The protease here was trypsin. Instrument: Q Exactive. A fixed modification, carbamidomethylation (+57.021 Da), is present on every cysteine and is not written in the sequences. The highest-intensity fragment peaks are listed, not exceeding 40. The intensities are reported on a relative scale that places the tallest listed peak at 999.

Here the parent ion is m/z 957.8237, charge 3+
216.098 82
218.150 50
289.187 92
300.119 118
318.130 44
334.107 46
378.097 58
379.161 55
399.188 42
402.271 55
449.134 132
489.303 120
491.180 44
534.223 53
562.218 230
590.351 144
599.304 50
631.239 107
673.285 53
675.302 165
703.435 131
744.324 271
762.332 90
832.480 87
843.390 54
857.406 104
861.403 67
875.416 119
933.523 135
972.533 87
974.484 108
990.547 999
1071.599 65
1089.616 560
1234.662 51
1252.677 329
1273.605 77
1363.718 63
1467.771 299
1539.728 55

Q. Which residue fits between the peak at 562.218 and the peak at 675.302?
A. Observed 113.084, residue mass 113.084, matched to leucine or isoleucine (L/I).

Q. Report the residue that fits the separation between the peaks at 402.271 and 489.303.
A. For a gap of 87.032, the match is serine (S), with residue mass 87.032.

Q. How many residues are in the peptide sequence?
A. It has 27 residues.

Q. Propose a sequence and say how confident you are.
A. IDDM(+15.99)ALSIVSETISQYVGTELTSLAAK
Assignment confidence: 99%
Other possibilities: -

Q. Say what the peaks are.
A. 218.15 is y2; 289.19 is y3; 402.27 is y4; 489.30 is y5; 590.35 is y6; 703.44 is y7; 832.48 is y8; 933.52 is y9; 990.55 is y10; 1089.62 is y11; 1252.68 is y12; 1467.77 is y14; 491.18 is b4; 562.22 is b5; 675.30 is b6; 762.33 is b7; 875.42 is b8; 974.48 is b9; 972.53 is y10-H2O; 1071.60 is y11-H2O; 1234.66 is y12-H2O; 1363.72 is y13-NH3; 744.32 is b7-H2O; 857.41 is b8-H2O; 1273.61 is b12-H2O; 534.22 is a5; 216.10 is SQ internal; 300.12 is SET-H2O internal; 318.13 is SET internal; 334.11 is DM(+15.99)A internal; 378.10 is DDM(+15.99) internal; 379.16 is SQY internal; 449.13 is DDM(+15.99)A internal

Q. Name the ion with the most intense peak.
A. Ion: y10. m/z: 990.547. Corresponds to the last 10 residues (GTELTSLAAK), charge 1+.

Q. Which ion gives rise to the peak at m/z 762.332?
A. mz=762.332; ion=b7; description=the first 7 residues (IDDMALS), charge 1+

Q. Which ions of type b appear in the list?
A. b4, b5, b6, b7, b8 and b9.

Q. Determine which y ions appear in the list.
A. y2, y3, y4, y5, y6, y7, y8, y9, y10, y11, y12 and y14.